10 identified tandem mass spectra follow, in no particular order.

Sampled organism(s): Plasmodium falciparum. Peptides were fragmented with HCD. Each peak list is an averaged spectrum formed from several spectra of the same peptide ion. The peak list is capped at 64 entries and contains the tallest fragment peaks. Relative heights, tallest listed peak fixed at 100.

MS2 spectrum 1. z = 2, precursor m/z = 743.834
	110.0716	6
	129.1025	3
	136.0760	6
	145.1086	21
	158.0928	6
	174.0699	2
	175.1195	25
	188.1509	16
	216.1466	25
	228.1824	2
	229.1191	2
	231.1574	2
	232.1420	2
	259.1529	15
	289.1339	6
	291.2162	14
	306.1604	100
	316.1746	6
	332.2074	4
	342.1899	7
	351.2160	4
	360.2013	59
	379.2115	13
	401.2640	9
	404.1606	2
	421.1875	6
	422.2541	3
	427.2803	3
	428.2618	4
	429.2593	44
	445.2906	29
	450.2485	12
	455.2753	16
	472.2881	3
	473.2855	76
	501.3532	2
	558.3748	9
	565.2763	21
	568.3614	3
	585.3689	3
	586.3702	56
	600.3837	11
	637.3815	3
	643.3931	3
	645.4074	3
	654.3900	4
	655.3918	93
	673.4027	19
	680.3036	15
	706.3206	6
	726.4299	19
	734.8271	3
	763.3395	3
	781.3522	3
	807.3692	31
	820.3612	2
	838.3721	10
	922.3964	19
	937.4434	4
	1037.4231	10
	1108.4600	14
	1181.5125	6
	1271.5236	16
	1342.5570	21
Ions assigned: 175.1195 y1, 306.1604 y2, 421.1875 y3, 706.3206 y6, 807.3692 y7, 922.3964 y8, 1037.4231 y9, 1108.4600 y10, 1271.5236 y11, 216.1466 b1, 379.2115 b2, 450.2485 b3, 565.2763 b4, 680.3036 b5, 781.3522 b6, 838.3721 b7, 937.4434 b8, 1181.5125 b10, 158.0928 y1-NH3, 289.1339 y2-NH3, 404.1606 y3-NH3, 763.3395 b6-H2O, 820.3612 b7-H2O, 188.1509 a1, 351.2160 a2, 422.2541 a3, 734.8271 precursor-H2O²⁺, 229.1191 internal-VE, 136.0760 immonium Y, 145.1086 intact tag
Sequences that fit:
* [+144.1021]-AYADDTGVEDMR (99%)
Mods: an iTRAQ 4-plex tag on the N-terminus
Molecular formula: C58[13C]3H95N16[15N]O24S

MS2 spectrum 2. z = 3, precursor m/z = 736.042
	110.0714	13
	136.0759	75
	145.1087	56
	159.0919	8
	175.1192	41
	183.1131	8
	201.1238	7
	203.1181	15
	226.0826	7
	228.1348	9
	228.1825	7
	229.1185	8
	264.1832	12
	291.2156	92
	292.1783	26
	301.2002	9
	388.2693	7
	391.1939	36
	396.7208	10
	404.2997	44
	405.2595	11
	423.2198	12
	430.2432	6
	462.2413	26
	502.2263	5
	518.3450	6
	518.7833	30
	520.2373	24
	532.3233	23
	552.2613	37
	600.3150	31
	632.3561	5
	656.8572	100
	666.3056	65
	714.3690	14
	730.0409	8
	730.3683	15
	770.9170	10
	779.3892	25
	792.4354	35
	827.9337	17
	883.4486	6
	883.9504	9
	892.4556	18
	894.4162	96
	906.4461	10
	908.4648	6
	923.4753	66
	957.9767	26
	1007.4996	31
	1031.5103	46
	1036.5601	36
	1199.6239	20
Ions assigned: 175.1192 y1, 391.1939 y3, 520.2373 y4, 792.4354 y5, 396.7208 y5²⁺, 923.4753 y6, 462.2413 y6²⁺, 1036.5601 y7, 518.7833 y7²⁺, 1199.6239 y8, 600.3150 y8²⁺, 656.8572 y9²⁺, 714.3690 y10²⁺, 770.9170 y11²⁺, 827.9337 y12²⁺, 892.4556 y13²⁺, 957.9767 y14²⁺, 292.1783 b1, 423.2198 b2, 552.2613 b3, 666.3056 b4, 779.3892 b5, 894.4162 b6, 1007.4996 b7, 908.4648 b12²⁺, 502.2263 y4-H2O, 906.4461 y6-NH3, 883.4486 y13-H2O²⁺, 883.9504 y13-NH3²⁺, 264.1832 a1, 730.0409 precursor-H2O³⁺, 730.3683 precursor-NH3³⁺, 201.1238 internal-LD-CO, 228.1348 internal-NL, 229.1185 internal-LD, 136.0759 immonium Y, 145.1087 intact tag
Sequences that fit:
* [+144.1021]-FMENLDLYIMK[+144.1021]ESER (99%)
Mods: an iTRAQ 4-plex tag on the N-terminus and an iTRAQ 4-plex tag on K11
Molecular formula: C92[13C]6H156N22[15N]2O29S2

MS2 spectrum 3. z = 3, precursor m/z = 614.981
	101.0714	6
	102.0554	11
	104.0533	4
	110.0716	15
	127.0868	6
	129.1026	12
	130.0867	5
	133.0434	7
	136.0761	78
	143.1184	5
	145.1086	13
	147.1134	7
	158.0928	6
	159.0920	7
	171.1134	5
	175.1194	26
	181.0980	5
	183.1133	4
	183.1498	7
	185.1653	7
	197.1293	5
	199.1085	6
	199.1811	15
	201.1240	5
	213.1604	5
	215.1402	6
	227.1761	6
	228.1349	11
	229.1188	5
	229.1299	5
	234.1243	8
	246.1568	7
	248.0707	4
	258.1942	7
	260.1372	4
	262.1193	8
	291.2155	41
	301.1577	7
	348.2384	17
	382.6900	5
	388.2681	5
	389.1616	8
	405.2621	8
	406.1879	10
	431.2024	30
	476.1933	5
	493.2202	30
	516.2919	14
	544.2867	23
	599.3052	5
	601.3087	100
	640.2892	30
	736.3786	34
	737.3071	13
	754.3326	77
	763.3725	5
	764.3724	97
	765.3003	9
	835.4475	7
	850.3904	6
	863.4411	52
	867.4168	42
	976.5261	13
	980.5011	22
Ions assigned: 175.1194 y1, 246.1568 y2, 406.1879 y3, 493.2202 y4, 640.2892 y5, 754.3326 y6, 867.4168 y7, 980.5011 y8, 260.1372 b1, 431.2024 b3, 544.2867 b4, 601.3087 b5, 764.3724 b6, 863.4411 b7, 976.5261 b8, 158.0928 y1-NH3, 229.1299 y2-NH3, 389.1616 y3-NH3, 476.1933 y4-NH3, 737.3071 y6-NH3, 850.3904 y7-NH3, 516.2919 a4, 736.3786 a6, 835.4475 a7, 143.1184 internal-LG-CO, 171.1134 internal-LG, 185.1653 internal-VL-CO, 199.1811 internal-LI-CO, 213.1604 internal-VL, 227.1761 internal-LI, 228.1349 internal-NL, 234.1243 internal-NF-CO, 248.0707 internal-SC[+57.0215], 262.1193 internal-NF, 133.0434 immonium C(cam), 136.0761 immonium Y, 145.1086 intact tag
Sequences that fit:
* [+144.1021]-DGNLGYVLINFSC[+57.0215]AR (99%)
Mods: an iTRAQ 4-plex tag on the N-terminus and carbamidomethylation on C13
Molecular formula: C78[13C]3H127N22[15N]O24S

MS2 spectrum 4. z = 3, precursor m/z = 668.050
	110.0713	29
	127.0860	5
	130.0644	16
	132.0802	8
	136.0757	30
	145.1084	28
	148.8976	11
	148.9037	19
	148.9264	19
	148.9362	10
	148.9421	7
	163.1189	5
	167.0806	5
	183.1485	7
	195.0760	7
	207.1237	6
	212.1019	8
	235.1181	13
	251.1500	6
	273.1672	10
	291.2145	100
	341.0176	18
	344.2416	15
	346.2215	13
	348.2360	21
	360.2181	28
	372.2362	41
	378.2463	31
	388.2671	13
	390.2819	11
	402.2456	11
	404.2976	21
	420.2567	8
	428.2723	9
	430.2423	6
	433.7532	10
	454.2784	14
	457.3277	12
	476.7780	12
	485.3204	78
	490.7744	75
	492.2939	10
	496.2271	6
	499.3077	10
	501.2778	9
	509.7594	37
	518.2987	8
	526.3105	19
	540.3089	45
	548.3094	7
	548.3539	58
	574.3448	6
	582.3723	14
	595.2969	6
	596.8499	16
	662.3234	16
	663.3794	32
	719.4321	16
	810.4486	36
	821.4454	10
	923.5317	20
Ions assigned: 291.2145 y1, 378.2463 y2, 548.3539 y4, 663.3794 y5, 810.4486 y6, 923.5317 y7, 273.1672 b2, 372.2362 b3, 485.3204 b4, 582.3723 b5, 719.4321 b6, 360.2181 b6²⁺, 433.7532 b7²⁺, 490.7744 b8²⁺, 540.3089 b9²⁺, 596.8499 b10²⁺, 344.2416 a3, 457.3277 a4, 207.1237 internal-PH-CO, 235.1181 internal-PH, 496.2271 internal-PHFN, 595.2969 internal-PHFNV, 110.0713 immonium H, 145.1084 intact tag
Sequences that fit:
* [+144.1021]-GAVLPHFNVLFDGLSK[+144.1021] (99%)
Mods: an iTRAQ 4-plex tag on the N-terminus and an iTRAQ 4-plex tag on K16
Molecular formula: C89[13C]6H148N22[15N]2O23

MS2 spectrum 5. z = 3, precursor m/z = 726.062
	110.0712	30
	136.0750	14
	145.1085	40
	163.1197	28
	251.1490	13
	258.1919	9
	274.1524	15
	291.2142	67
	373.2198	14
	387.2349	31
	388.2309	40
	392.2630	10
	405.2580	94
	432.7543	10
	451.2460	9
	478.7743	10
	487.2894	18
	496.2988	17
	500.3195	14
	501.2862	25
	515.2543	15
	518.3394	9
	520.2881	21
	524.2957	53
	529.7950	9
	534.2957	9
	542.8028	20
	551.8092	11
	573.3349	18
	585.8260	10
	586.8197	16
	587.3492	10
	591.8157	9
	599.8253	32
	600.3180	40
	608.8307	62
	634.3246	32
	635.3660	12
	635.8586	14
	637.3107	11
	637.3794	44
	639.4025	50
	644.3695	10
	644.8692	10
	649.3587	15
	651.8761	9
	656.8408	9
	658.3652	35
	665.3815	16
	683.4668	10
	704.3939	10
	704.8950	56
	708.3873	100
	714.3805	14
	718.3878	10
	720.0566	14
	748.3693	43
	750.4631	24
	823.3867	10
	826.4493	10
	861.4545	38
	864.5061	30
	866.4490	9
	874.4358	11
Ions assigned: 291.2142 y1, 405.2580 y2, 520.2881 y3, 634.3246 y4, 748.3693 y5, 861.4545 y6, 656.8408 y10²⁺, 274.1524 b1, 387.2349 b2, 524.2957 b3, 637.3794 b4, 750.4631 b5, 864.5061 b6, 432.7543 b6²⁺, 501.2862 b7²⁺, 551.8092 b8²⁺, 608.8307 b9²⁺, 658.3652 b10²⁺, 388.2309 y2-NH3, 542.8028 b8-H2O²⁺, 599.8253 b9-H2O²⁺, 600.3180 b9-NH3²⁺, 649.3587 b10-H2O²⁺, 496.2988 a3, 720.0566 precursor-H2O³⁺, 251.1490 internal-IH, 110.0712 immonium H, 145.1085 intact tag
Sequences that fit:
* [+144.1021]-EIHLLNHTNVLNNDNK[+144.1021] (99%)
Mods: an iTRAQ 4-plex tag on the N-terminus and an iTRAQ 4-plex tag on K16
Molecular formula: C88[13C]6H154N28[15N]2O29

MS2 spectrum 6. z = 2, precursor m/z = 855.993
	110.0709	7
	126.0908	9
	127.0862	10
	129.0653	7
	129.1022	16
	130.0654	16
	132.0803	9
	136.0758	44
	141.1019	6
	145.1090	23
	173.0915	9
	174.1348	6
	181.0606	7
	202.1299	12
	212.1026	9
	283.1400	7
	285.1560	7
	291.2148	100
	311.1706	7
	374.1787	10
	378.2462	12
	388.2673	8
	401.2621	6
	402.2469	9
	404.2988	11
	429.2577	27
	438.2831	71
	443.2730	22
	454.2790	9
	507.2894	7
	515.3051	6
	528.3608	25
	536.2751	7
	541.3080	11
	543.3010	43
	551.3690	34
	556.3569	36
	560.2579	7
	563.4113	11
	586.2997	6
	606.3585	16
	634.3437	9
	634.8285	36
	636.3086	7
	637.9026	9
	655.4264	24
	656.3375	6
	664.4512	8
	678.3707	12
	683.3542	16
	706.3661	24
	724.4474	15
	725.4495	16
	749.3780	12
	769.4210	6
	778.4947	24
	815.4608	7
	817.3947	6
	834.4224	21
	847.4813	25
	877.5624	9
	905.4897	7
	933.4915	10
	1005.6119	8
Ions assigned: 291.2148 y1, 438.2831 y2, 551.3690 y3, 664.4512 y4, 778.4947 y5, 877.5624 y6, 1005.6119 y7, 202.1299 b1, 429.2577 b3, 543.3010 b4, 706.3661 b5, 834.4224 b6, 933.4915 b7, 817.3947 b6-NH3, 174.1348 a1, 401.2621 a3, 515.3051 a4, 678.3707 a5, 905.4897 a7, 847.4813 precursor-NH3²⁺, 136.0758 immonium Y, 145.1090 intact tag
Sequences that fit:
* [+144.1021]-GLNNYQVNLLFK[+144.1021] (99%)
Mods: an iTRAQ 4-plex tag on the N-terminus and an iTRAQ 4-plex tag on K12
Molecular formula: C74[13C]6H127N19[15N]2O20

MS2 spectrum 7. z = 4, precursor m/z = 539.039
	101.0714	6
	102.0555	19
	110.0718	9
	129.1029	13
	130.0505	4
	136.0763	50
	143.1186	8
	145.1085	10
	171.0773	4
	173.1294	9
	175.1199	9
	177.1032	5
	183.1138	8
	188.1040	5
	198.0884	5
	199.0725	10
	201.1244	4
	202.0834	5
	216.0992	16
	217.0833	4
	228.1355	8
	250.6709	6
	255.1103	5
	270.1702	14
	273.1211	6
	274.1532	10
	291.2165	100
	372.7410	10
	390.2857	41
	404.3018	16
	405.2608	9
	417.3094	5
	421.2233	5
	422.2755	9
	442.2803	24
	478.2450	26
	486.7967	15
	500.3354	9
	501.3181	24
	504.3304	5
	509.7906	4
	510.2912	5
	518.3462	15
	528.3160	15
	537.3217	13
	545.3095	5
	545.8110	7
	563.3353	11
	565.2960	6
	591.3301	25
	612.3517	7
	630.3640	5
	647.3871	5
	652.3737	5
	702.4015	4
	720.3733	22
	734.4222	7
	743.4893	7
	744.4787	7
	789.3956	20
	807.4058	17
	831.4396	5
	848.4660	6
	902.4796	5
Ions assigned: 291.2165 y1, 390.2857 y2, 518.3462 y3, 647.3871 y4, 734.4222 y5, 848.4660 y6, 509.7906 y8²⁺, 274.1532 b1, 421.2233 b2, 478.2450 b3, 591.3301 b4, 720.3733 b5, 807.4058 b6, 500.3354 y3-H2O, 501.3181 y3-NH3, 630.3640 y4-NH3, 831.4396 y6-NH3, 789.3956 b6-H2O, 902.4796 b7-H2O, 563.3353 a4, 173.1294 internal-SI-CO, 183.1138 internal-SI-H2O, 188.1040 internal-NT-CO, 198.0884 internal-NT-H2O, 199.0725 internal-ES-H2O, 201.1244 internal-SI, 202.0834 internal-NS, 216.0992 internal-NT, 217.0833 internal-ES, 228.1355 internal-IN, 255.1103 internal-NTG-H2O, 273.1211 internal-NTG, 101.0714 immonium Q, 102.0555 immonium E, 145.1085 intact tag, 510.2912 y8²⁺ 13C
Sequences that fit:
* [+144.1021]-EFGLESINTGLNSEQVK[+144.1021] (99%)
Mods: an iTRAQ 4-plex tag on the N-terminus and an iTRAQ 4-plex tag on K17
Molecular formula: C88[13C]6H153N23[15N]2O32
Protein's organism: Plasmodium falciparum

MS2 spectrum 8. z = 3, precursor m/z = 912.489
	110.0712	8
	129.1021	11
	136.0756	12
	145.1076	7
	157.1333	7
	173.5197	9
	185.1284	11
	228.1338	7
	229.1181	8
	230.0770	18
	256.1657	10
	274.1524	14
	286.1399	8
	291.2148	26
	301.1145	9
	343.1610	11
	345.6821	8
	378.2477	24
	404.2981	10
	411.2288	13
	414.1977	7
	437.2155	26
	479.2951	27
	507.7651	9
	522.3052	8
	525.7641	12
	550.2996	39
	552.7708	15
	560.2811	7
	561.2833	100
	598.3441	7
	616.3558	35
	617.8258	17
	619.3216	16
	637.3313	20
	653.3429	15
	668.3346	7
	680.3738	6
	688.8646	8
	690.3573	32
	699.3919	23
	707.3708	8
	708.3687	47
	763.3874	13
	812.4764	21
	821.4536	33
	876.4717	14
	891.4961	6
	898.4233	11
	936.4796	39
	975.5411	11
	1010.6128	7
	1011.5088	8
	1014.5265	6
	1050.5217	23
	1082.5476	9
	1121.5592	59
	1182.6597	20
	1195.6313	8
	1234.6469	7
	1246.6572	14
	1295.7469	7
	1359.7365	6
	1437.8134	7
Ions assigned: 291.2148 y1, 378.2477 y2, 479.2951 y3, 616.3558 y4, 763.3874 y5, 876.4717 y6, 975.5411 y7, 1246.6572 y10, 1359.7365 y11, 680.3738 y11²⁺, 274.1524 b1, 437.2155 b2, 550.2996 b3, 637.3313 b4, 708.3687 b5, 821.4536 b6, 936.4796 b7, 1050.5217 b8, 1121.5592 b9, 1234.6469 b10, 598.3441 y4-H2O, 699.3919 y5-CH4SO, 812.4764 y6-CH4SO, 1010.6128 y8-CH4SO, 1182.6597 y10-CH4SO, 1295.7469 y11-CH4SO, 1437.8134 y13-CH4SO, 891.4961 y16-H2O²⁺, 619.3216 b4-H2O, 690.3573 b5-H2O, 522.3052 a3, 157.1333 internal-AI-CO, 185.1284 internal-AI, 229.1181 internal-ID, 230.0770 internal-DN, 256.1657 internal-AIA, 286.1399 internal-LGD, 301.1145 internal-DNA, 343.1610 internal-IDN, 414.1977 internal-AIDN, 110.0712 immonium H, 136.0756 immonium Y, 145.1076 intact tag
Sequences that fit:
* [+144.1021]-EYISAIDNAIAALGDVVLM[+15.9949]HTSK[+144.1021] (99%)
Mods: an iTRAQ 4-plex tag on the N-terminus, oxidation on M19 and an iTRAQ 4-plex tag on K23
Molecular formula: C115[13C]6H199N29[15N]2O38S

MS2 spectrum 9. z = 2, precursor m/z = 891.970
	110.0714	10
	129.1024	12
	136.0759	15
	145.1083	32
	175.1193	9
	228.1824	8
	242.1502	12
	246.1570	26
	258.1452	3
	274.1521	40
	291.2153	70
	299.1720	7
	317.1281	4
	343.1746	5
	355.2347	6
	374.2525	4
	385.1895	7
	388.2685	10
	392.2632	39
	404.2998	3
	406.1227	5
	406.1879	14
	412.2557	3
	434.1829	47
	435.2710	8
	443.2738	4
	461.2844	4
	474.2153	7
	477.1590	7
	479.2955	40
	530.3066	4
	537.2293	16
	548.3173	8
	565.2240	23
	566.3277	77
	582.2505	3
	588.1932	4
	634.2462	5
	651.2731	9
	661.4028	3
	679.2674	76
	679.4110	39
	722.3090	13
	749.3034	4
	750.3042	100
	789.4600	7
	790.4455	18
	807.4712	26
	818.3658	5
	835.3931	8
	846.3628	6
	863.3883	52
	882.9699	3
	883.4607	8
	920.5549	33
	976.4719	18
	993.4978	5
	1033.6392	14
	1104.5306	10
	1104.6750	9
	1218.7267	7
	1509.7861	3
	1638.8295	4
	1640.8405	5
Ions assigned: 291.2153 y1, 392.2632 y2, 479.2955 y3, 566.3277 y4, 679.4110 y5, 807.4712 y6, 920.5549 y7, 1033.6392 y8, 1104.6750 y9, 1218.7267 y10, 1509.7861 y12, 274.1521 b1, 434.1829 b2, 565.2240 b3, 679.2674 b4, 750.3042 b5, 863.3883 b6, 976.4719 b7, 1104.5306 b8, 374.2525 y2-H2O, 461.2844 y3-H2O, 548.3173 y4-H2O, 661.4028 y5-H2O, 789.4600 y6-H2O, 790.4455 y6-NH3, 846.3628 b6-NH3, 246.1570 a1, 406.1879 a2, 537.2293 a3, 651.2731 a4, 722.3090 a5, 835.3931 a6, 882.9699 precursor-H2O²⁺, 883.4607 precursor-NH3²⁺, 242.1502 internal-LQ, 299.1720 internal-NAL, 317.1281 internal-MNA, 355.2347 internal-LLQ, 406.1227 internal-C[+57.0215]MN, 412.2557 internal-NALL, 477.1590 internal-C[+57.0215]MNA, 145.1083 intact tag
Sequences that fit:
* [+144.1021]-EC[+57.0215]MNALLQISSTK[+144.1021] (99%)
Mods: an iTRAQ 4-plex tag on the N-terminus, carbamidomethylation on C2 and an iTRAQ 4-plex tag on K13
Molecular formula: C69[13C]6H131N19[15N]2O24S2

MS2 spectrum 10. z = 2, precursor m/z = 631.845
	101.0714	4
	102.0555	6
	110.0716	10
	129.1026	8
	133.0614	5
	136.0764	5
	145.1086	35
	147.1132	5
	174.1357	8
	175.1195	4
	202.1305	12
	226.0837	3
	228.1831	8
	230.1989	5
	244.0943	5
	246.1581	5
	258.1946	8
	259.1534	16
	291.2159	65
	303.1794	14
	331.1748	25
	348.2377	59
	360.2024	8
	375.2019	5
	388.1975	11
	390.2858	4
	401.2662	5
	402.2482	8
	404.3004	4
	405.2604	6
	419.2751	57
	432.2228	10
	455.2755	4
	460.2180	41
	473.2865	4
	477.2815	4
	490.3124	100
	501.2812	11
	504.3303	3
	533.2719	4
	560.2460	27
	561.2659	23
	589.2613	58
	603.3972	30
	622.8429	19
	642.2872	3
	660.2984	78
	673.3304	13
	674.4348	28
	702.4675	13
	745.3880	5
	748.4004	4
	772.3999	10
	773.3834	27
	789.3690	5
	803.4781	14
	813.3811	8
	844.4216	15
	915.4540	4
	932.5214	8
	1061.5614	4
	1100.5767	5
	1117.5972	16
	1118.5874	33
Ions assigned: 291.2159 y1, 348.2377 y2, 419.2751 y3, 490.3124 y4, 603.3972 y5, 674.4348 y6, 803.4781 y7, 932.5214 y8, 1061.5614 y9, 202.1305 b1, 331.1748 b2, 460.2180 b3, 589.2613 b4, 660.2984 b5, 773.3834 b6, 844.4216 b7, 915.4540 b8, 401.2662 y3-H2O, 473.2865 y4-NH3, 642.2872 b5-H2O, 174.1357 a1, 303.1794 a2, 432.2228 a3, 561.2659 a4, 745.3880 a6, 622.8429 precursor-H2O²⁺, 102.0555 immonium E, 145.1086 intact tag
Sequences that fit:
* [+144.1021]-GEEEAIAAGK[+144.1021] (99%)
Mods: an iTRAQ 4-plex tag on the N-terminus and an iTRAQ 4-plex tag on K10
Molecular formula: C48[13C]6H91N13[15N]2O19